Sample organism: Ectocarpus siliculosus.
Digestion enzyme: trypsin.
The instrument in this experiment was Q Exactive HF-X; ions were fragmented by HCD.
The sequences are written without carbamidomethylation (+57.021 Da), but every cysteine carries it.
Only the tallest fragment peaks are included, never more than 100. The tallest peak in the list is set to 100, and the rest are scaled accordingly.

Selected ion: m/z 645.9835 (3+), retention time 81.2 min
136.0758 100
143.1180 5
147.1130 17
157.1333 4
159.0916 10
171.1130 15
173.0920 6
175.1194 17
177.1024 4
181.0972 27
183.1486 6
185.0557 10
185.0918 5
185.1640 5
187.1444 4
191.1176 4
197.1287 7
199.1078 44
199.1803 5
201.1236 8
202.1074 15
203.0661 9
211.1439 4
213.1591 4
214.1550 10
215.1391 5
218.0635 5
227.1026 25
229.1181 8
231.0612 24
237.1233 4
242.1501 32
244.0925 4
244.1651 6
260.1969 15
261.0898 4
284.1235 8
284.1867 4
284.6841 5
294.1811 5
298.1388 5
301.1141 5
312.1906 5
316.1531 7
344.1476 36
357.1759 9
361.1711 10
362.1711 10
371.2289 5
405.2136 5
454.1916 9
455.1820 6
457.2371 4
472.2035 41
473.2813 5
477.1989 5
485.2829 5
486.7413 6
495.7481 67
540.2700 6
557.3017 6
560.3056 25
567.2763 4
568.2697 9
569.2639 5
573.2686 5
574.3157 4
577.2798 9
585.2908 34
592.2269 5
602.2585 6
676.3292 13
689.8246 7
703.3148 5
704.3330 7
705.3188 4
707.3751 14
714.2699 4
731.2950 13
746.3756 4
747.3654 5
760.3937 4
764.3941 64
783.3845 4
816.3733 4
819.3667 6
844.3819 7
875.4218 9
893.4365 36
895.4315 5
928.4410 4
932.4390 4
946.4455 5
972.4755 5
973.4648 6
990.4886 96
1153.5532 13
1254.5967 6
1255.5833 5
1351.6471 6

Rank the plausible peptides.
DDLQLPTYPEGFGNEIK 0.99

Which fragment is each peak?
136.0758 = imm(Y), 147.1130 = y(1), 171.1130 = internal PT-CO, 181.0972 = internal PT-H2O, 183.1486 = internal LP-CO, 199.1078 = internal PT, 201.1236 = internal DL-CO, 203.0661 = a(2), 211.1439 = internal LP, 214.1550 = internal LQ-CO, 227.1026 = internal PE, 229.1181 = internal DL, 231.0612 = b(2), 242.1501 = internal LQ, 244.0925 = internal NE, 260.1969 = y(2), 284.1235 = internal PEG, 294.1811 = internal LPT-H2O, 301.1141 = internal GNE, 312.1906 = internal LPT, 316.1531 = a(3), 344.1476 = b(3), 357.1759 = internal DLQ, 362.1711 = internal PTY, 371.2289 = y(3)-H2O, 454.1916 = b(4)-H2O, 455.1820 = b(4)-NH3, 472.2035 = b(4), 486.7413 = y(9)-H2O++, 495.7481 = y(9)++, 560.3056 = y(5), 567.2763 = b(5)-H2O, 577.2798 = y(10)++, 585.2908 = b(5), 602.2585 = internal PEGFGN, 676.3292 = y(12)++, 707.3751 = y(6), 747.3654 = y(7)-NH3, 764.3941 = y(7), 783.3845 = b(7), 875.4218 = y(8)-H2O, 893.4365 = y(8), 928.4410 = b(8)-H2O, 946.4455 = b(8), 972.4755 = y(9)-H2O, 973.4648 = y(9)-NH3, 990.4886 = y(9), 1153.5532 = y(10), 1254.5967 = y(11), 1351.6471 = y(12)

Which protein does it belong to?
Translation initiation factor 5A C-terminal domain-containing protein (Esi_0000_0612, D8LBS0), residues 154 to 170.

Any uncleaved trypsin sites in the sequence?
No, none.

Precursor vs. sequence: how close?
Calculated m/z: 645.9827; error: +1.3 ppm.